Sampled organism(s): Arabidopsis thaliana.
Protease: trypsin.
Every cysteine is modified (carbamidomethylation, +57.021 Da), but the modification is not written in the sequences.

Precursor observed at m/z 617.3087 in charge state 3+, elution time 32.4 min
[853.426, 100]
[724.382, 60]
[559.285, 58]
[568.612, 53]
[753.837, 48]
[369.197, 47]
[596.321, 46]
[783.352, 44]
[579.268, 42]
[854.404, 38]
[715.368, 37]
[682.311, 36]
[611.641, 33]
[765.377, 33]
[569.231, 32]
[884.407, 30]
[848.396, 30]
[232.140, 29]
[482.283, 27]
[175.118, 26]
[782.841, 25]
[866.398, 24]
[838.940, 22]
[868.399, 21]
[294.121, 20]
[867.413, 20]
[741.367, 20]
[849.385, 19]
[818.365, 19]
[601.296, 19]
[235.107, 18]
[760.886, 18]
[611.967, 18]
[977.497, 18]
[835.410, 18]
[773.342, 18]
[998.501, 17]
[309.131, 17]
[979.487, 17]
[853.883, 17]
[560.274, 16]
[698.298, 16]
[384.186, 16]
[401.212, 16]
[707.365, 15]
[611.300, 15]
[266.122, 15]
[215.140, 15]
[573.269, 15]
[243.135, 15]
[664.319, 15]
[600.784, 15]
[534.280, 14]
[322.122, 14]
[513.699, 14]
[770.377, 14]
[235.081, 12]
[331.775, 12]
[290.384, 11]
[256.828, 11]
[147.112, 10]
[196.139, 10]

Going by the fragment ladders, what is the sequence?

For the precursor at m/z 617.3087 in charge state 3+, the neutral mass is 1848.904 Da.

y series, reading in from the C-terminus, initial value water plus a proton (19.018):
y1 175.118: +156.100 = R
y2 232.140: +57.022 = G
y3 369.197: +137.057 = H
y4 482.283: +113.086 = L/I
y5 596.321: +114.038 = N
y6 724.382: +128.061 = Q
y7 853.426: +129.044 = E
Whole peptide (MH+) minus the last y ion: 996.49 = a gap (residues unknown)

b series, read from the N-terminus, beginning at a proton (1.007):
b 569.231: +568.224 = a gap (residues unknown)
b 682.311: +113.080 = L/I
b 783.352: +101.041 = T
b 884.407: +101.055 = T

Across the two ladders, b 884.407 to the complement of y 853.426: 113.09 = L/I

That gives (568.224 Da)LTTLEQNLHGR; these steps do not settle the rest. Mass does not tell L from I, so L stands for either.

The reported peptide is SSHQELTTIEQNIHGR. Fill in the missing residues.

SSHQE accounts for the 568.224 gap (calc. 568.224).
The whole peptide comes to 1848.908 Da, against 1848.904 measured.

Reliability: 99%
Labelled peaks:
853.426 y7
724.382 y6
559.285 y14+++
369.197 y3
596.321 y5
783.352 b7
682.311 b6
611.641 prec-NH3+++
569.231 b5
884.407 b8
232.140 y2
482.283 y4
175.118 y1
866.398 b8-H2O
294.121 b3-H2O
741.367 b13++
760.886 y13-H2O++
835.410 y7-H2O
979.487 b9-H2O
707.365 y6-NH3
611.300 prec-H2O+++
266.122 internal HQ
215.140 internal LT
243.135 internal EL
534.280 y9++